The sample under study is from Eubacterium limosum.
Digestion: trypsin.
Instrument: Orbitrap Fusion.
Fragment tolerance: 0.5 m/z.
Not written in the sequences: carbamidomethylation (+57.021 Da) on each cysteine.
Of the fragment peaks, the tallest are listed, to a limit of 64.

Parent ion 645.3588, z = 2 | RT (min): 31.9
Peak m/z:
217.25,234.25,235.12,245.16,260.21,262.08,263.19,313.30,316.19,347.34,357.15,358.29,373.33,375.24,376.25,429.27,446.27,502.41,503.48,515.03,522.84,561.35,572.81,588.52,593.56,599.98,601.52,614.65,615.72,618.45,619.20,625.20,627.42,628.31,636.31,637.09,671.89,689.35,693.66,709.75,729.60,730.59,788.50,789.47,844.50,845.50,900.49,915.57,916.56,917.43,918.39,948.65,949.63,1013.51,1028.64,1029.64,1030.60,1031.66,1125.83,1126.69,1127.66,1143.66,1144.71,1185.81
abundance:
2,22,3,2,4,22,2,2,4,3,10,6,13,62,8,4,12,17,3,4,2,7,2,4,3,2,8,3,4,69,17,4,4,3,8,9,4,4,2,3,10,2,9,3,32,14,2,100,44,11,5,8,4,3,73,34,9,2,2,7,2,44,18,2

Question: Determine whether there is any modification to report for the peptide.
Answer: No reportable modification.

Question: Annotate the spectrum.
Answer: 260.21 y2 +IK, 373.33 y3 +L, 502.41 y4 +E, 601.52 y5 +V, 729.60 y6 +Q, 844.50 y7 +D, 915.57 y8 +A, 1028.64 y9 +I, 515.03 y9^2+, 588.52 y10^2+ +F, 262.08 b2 +NF, 375.24 b3 +I, 446.27 b4 +A, 561.35 b5 +D, 689.35 b6 +Q, 788.50 b7 +V, 1030.60 b9 +EL, 1143.66 b10 +I, 245.16 b2-17, 357.15 b3-18, 429.27 b4-17, 900.49 b8-17, 1013.51 b9-17, 1126.69 b10-17, 234.25 a2, 347.34 a3, 636.31 p-18^2+, 376.25 b3 13C, 503.48 y4 13C, 730.59 y6 13C, 789.47 b7 13C, 845.50 y7 13C, 916.56 y8 13C, 1029.64 y9 13C, 1031.66 b9 13C, 1127.66 b10-17 13C, 1144.71 b10 13C

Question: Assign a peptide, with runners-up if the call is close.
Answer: {"NFIADQVELIK": 0.99}

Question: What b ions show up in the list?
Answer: b2, b3, b4, b5, b6, b7, b9 and b10.